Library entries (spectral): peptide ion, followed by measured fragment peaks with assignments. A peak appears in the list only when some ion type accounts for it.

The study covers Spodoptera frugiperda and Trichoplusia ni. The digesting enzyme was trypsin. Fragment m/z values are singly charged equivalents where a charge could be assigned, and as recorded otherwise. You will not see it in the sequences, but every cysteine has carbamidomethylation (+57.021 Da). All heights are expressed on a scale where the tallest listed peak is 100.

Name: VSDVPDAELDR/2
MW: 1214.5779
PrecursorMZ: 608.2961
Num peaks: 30
112.087 2 R-NH3 immonium
158.092 3 y1-NH3+
159.113 10 a2+
169.097 7 b2-H2O+
175.119 34 y1+
185.092 2 int(PD-CO)
187.108 25 b2+
197.129 2 int(VP)
203.067 3 int(SD)
213.087 5 int(PD)
215.103 2 int(DV)
273.119 2 y2-NH3+
274.141 3 a3+
284.124 37 b3-H2O+
290.145 2 y2+
302.135 49 b3+
386.206 2 y3-NH3+
403.230 6 y3+
413.167 4 int(PDAE)
526.251 2 int(PDAEL)
532.273 2 y4+
603.310 34 y5+
641.277 2 int(PDAELD)
718.337 9 y6+
798.363 3 y7-NH3+
815.389 100 y7+
914.458 9 y8+
1029.484 10 y9+
1098.515 2 y10-H2O+
1116.517 7 y10+
Probability correct: 0.99